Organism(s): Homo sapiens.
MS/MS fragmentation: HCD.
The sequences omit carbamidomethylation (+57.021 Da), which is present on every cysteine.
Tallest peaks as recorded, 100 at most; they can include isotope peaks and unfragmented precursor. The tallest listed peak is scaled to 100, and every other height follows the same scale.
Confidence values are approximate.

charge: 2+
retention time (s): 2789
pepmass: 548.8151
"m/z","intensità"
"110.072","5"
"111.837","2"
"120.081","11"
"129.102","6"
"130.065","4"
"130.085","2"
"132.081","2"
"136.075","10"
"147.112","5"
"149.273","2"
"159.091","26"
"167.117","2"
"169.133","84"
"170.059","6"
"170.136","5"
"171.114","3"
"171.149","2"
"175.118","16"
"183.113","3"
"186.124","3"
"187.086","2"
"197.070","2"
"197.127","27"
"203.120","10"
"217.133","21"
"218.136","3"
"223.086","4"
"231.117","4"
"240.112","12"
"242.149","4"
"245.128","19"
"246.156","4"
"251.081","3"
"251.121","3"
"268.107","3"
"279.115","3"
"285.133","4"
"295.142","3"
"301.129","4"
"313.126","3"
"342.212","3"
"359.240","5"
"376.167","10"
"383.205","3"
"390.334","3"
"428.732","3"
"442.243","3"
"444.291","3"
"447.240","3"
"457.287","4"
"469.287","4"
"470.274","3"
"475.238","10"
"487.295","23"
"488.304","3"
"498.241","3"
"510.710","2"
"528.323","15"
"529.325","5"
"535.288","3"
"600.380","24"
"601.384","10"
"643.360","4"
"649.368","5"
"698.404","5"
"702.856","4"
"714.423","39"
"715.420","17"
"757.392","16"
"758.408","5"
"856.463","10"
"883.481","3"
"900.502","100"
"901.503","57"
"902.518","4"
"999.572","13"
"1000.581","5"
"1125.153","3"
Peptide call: PVWNIQIAR (99%)
Formula: C51H81N15O12
Calculated mass: 1095.6189 Da
Mass error: -3.0 ppm
Source protein: CST complex subunit STN1 (STN1, Q9H668)
Residues: 158-166
Protein's organism: Homo sapiens
Observed mass: 1095.616 Da
Order taken from the database: none
Annotated peaks: imm. W at 159.09, a2+ at 169.13, a2+ isotope at 170.14, y1+ at 175.12, b2+ at 197.13, internal IQ at 242.15, y2+ at 246.16, internal WN at 301.13, y3-NH3+ at 342.21, y3+ at 359.24, b3+ at 383.21, y7-NH3++ at 442.24, y4-H2O+ at 469.29, y4-NH3+ at 470.27, y4+ at 487.30, y4+ isotope at 488.30, y5+ at 600.38, y5+ isotope at 601.38, y6+ at 714.42, y7-NH3+ at 883.48, y7+ at 900.50, y7+ isotope at 901.50, y8+ at 999.57, y8+ isotope at 1000.58